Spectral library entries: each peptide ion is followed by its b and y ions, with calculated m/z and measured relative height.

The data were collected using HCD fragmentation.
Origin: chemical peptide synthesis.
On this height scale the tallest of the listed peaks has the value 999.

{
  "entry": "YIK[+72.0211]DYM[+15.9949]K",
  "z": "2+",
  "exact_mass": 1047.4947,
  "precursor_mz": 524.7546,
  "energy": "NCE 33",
  "msms": [[147.113, 483, "y1"], [277.155, 145, "b2"], [294.148, 142, "y2"], [386.681, 49, "y5++"], [443.223, 91, "y6++"], [457.212, 209, "y3"], [477.271, 48, "b3"], [572.238, 266, "y4"], [592.298, 49, "b4"], [772.355, 999, "y5"], [885.439, 238, "y6"]]
}

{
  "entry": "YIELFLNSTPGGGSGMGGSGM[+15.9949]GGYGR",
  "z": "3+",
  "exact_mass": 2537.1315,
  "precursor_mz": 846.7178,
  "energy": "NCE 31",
  "msms": [[175.119, 222, "y1"], [232.140, 164, "y2"], [277.155, 470, "b2"], [395.204, 85, "y3"], [406.197, 605, "b3"], [452.225, 137, "y4"], [457.693, 61, "y10++"], [509.247, 967, "y5"], [523.213, 38, "y11++"], [551.724, 37, "y12++"], [595.240, 13, "y13++"], [623.751, 26, "y14++"], [652.261, 2, "y15++"], [656.282, 86, "y6"], [666.350, 312, "b5"], [680.772, 21, "y16++"], [713.304, 80, "y7"], [729.298, 999, "y17++"], [779.434, 143, "b6"], [779.822, 51, "y18++"], [800.336, 61, "y8"], [857.357, 98, "y9"], [893.477, 37, "b7"], [914.378, 196, "y10"], [980.509, 51, "b8"], [1045.419, 51, "y11"], [1081.556, 71, "b9"], [1102.440, 104, "y12"], [1131.499, 18, "y24++"], [1189.472, 43, "y13"], [1246.494, 36, "y14"], [1303.515, 34, "y15"], [1360.537, 58, "y16"], [1457.590, 95, "y17"], [1493.727, 3, "b15"], [1558.637, 3, "y18"]]
}

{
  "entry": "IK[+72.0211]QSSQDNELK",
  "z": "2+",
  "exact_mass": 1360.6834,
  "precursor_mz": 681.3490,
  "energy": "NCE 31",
  "msms": [[147.113, 194, "y1"], [260.197, 175, "y2"], [308.669, 4, "b5++"], [314.207, 999, "b2"], [372.698, 4, "b6++"], [389.239, 41, "y3"], [430.211, 31, "b7++"], [442.266, 173, "b3"], [460.720, 5, "y8++"], [487.233, 17, "b8++"], [503.282, 209, "y4"], [524.749, 23, "y9++"], [529.298, 23, "b4"], [551.754, 28, "b9++"], [608.296, 28, "b10++"], [618.309, 179, "y5"], [624.807, 184, "y10++"], [744.389, 16, "b6"], [746.368, 109, "y6"], [833.400, 261, "y7"], [859.416, 5, "b7"], [920.432, 798, "y8"], [973.458, 11, "b8"], [1048.491, 715, "y9"], [1102.501, 22, "b9"], [1215.585, 6, "b10"], [1248.607, 84, "y10"]]
}

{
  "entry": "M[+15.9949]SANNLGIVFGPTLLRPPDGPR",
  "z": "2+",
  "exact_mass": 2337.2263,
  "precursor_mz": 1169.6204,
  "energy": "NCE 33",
  "msms": [[175.119, 98, "y1"], [235.075, 14, "b2"], [272.172, 24, "y2"], [329.193, 999, "y3"], [609.851, 16, "y11++"], [638.326, 122, "y6"], [647.282, 14, "b6"], [711.896, 28, "y13++"], [960.047, 21, "y18++"], [1052.587, 29, "y20++"], [1096.103, 44, "y21++"], [1422.785, 17, "y13"]]
}

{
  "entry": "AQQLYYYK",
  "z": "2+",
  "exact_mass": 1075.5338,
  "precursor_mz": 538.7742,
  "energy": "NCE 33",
  "msms": [[147.113, 621, "y1"], [200.103, 955, "b2"], [310.176, 999, "y2"], [318.655, 14, "y4++"], [328.162, 318, "b3"], [439.226, 178, "y6++"], [441.246, 40, "b4"], [473.239, 933, "y3"], [604.309, 23, "b5"], [636.303, 839, "y4"], [749.387, 608, "y5"], [877.445, 885, "y6"], [1005.504, 18, "y7"]]
}

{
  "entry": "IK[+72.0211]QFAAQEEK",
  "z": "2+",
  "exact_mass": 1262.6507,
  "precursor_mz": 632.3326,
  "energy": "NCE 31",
  "msms": [[147.113, 141, "y1"], [276.155, 316, "y2"], [314.207, 993, "b2"], [330.689, 6, "b5++"], [366.208, 11, "b6++"], [405.198, 264, "y3"], [430.237, 2, "b7++"], [442.266, 216, "b3"], [475.733, 25, "y8++"], [533.257, 172, "y4"], [559.280, 22, "b9++"], [575.791, 243, "y9++"], [589.334, 73, "b4"], [604.294, 618, "y5"], [660.372, 32, "b5"], [675.331, 542, "y6"], [731.409, 22, "b6"], [822.399, 932, "y7"], [859.467, 7, "b7"], [950.458, 999, "y8"], [988.510, 17, "b8"], [1117.552, 1, "b9"], [1150.574, 141, "y9"]]
}

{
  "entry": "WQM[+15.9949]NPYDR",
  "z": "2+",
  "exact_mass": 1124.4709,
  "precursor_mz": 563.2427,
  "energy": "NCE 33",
  "msms": [[175.119, 556, "y1"], [275.635, 42, "y4++"], [290.146, 116, "y2"], [315.145, 287, "b2"], [332.656, 17, "y5++"], [406.174, 18, "y6++"], [453.209, 83, "y3"], [462.181, 75, "b3"], [470.203, 35, "y7++"], [550.262, 999, "y4"], [576.224, 22, "b4"], [664.305, 634, "y5"], [811.340, 827, "y6"], [939.399, 328, "y7"], [951.367, 14, "b7"]]
}

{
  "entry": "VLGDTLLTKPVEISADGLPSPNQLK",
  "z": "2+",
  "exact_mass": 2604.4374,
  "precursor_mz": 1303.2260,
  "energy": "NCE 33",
  "msms": [[147.113, 97, "y1"], [213.160, 99, "b2"], [260.197, 70, "y2"], [270.181, 72, "b3"], [385.208, 148, "b4"], [486.256, 236, "b5"], [599.340, 898, "b6"], [599.351, 898, "y5"], [712.424, 144, "b7"], [783.436, 999, "y7"], [953.541, 395, "y9"], [1068.568, 102, "y10"], [1139.605, 139, "y11"], [1226.638, 246, "y12"], [1339.722, 94, "y13"], [1468.764, 99, "y14"], [1664.885, 792, "y16"], [1792.980, 102, "y17"], [1823.016, 102, "b18"]]
}